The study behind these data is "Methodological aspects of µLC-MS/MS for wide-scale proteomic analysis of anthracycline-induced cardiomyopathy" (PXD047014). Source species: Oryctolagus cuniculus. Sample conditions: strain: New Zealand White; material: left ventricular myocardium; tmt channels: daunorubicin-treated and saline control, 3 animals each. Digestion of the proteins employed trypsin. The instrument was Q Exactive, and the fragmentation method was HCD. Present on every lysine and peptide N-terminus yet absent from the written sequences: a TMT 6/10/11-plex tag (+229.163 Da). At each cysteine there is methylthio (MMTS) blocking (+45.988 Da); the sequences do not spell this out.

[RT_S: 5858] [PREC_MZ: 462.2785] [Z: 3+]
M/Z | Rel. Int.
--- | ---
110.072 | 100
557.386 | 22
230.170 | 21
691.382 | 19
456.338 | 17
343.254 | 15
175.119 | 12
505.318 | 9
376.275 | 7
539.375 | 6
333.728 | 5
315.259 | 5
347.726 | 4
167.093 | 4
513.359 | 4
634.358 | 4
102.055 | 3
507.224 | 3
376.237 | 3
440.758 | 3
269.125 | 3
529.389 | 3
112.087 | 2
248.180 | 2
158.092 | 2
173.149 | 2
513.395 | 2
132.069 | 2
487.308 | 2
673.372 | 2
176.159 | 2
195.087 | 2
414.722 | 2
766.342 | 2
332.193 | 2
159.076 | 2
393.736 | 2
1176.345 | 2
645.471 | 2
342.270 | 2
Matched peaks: 376.275 y1 +K, 505.318 y2 +E, 634.358 y3 +E, 691.382 y4 +G, 414.722 y5(2+) +H, 343.254 b1 +I, 456.338 b2 +I, 557.386 b3 +T, 347.726 b4(2+) +H, 376.237 b5(2+) +G, 440.758 b6(2+) +E, 487.308 y2-18, 673.372 y4-18, 539.375 b3-18, 315.259 a1, 529.389 a3, 167.093 HG-28 internal, 195.087 HG internal, 102.055 E immonium, 110.072 H immonium, 230.170 cleaved tag
Candidates, best first:
1. IITHGEEK	99%
Formula: C56[13C]8H107N13[15N]2O18; Theoretical neutral mass: 1383.8128 Da; Precursor mass error: +0.7 ppm; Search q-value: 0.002; Protein match: Myosin regulatory light chain 2, ventricular/cardiac muscle isoform (MYL2, Q7M2V4); Position in protein: 158-165; Observed mass: 1383.814 Da; Peptide ends: one end was not made by the enzyme